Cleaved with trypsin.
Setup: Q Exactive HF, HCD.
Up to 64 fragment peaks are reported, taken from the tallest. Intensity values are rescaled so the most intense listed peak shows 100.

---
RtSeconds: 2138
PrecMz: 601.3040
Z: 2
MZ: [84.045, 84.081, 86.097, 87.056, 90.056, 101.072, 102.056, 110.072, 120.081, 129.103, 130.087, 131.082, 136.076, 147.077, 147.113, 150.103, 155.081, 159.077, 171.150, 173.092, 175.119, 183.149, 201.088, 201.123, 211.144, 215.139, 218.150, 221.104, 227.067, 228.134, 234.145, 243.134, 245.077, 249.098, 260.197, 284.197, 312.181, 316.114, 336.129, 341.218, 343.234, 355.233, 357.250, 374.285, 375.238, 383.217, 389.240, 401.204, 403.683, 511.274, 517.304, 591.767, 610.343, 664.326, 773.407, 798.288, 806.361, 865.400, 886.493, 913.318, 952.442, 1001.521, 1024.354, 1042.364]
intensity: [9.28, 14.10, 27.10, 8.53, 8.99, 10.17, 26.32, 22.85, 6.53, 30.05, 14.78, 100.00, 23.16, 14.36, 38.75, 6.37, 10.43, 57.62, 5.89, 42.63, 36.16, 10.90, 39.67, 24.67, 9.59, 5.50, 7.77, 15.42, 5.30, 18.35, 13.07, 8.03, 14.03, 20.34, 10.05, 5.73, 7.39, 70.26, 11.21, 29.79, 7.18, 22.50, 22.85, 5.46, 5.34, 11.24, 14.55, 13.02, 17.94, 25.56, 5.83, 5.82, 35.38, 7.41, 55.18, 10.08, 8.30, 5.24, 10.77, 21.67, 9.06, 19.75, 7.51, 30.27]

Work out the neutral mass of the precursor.
The calculation (m/z − 1.00728) × 2 returns 1200.593 Da.

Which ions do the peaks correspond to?
175.119 y1, 312.181 y2, 383.217 y3, 511.274 y4, 610.343 y5, 773.407 y6, 886.493 y7, 1001.521 y8, 201.088 b2, 316.114 b3, 173.092 a2, 84.045 Imm-E-H2O, 86.097 Imm-L/I, 101.072 Imm-Q, 102.056 Imm-E, 110.072 Imm-H, 136.076 Imm-Y

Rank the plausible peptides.
AEDIYVQAHR - firm

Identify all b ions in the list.
b2 and b3.

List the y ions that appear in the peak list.
y1, y2, y3, y4, y5, y6, y7 and y8.

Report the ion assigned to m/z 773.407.
Identity of m/z 773.407: y6 - the last 6 residues (YVQAHR), charge 1+.